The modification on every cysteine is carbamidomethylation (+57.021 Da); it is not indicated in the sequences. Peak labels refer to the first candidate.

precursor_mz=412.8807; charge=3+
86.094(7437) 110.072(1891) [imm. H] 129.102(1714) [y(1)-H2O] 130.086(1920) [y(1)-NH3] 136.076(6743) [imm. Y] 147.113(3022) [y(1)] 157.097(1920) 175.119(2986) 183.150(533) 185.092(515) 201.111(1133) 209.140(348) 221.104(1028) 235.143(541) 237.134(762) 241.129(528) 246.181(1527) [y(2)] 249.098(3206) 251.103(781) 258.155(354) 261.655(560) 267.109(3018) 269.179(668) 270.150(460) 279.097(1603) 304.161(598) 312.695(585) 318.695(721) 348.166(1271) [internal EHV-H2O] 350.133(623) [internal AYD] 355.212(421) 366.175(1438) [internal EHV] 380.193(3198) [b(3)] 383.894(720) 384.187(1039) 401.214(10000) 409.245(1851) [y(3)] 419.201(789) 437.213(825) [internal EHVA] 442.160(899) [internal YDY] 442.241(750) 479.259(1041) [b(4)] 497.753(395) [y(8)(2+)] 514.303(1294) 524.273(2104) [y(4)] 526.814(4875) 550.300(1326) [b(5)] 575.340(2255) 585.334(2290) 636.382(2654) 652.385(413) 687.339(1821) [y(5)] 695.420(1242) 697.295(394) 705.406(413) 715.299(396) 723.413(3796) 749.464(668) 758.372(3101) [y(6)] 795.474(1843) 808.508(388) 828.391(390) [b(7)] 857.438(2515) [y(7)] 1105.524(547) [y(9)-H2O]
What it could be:
1. IEHVAYDYVK [99%]
Elemental formula: C58H85N13O17
Precursor error: +1.3 ppm
Explained intensity: 38%
Backbone bonds with an ion: 8 of 9
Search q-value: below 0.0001
Protein match: Exo-1,4-beta-D-glucosaminidase (SMACR_05835, A0A8S8ZJT7)
Position in protein: 679-688
Species: Sordaria macrospora
Residues whose order the peaks leave open: I1-E2
Probably mixed in: SPTRPIALPER (3+, m/z 412.91): y(1) 175.119, b(2) 185.092, y(2) 304.161, y(3) 401.214, b(4) 442.241, y(5) 585.334, b(7) 723.413, y(7) 795.474

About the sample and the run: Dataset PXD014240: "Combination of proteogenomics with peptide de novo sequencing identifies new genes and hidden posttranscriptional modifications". Sample origin: Sordaria macrospora. Recorded for this sample: strain: R19027 (wild type); genotype: wild type; genome: PRJNA391581; material: mycelium; time: 7 days; medium: BMM liquid medium; method: trypsin digestion, pH 8. Digestion protease: trypsin.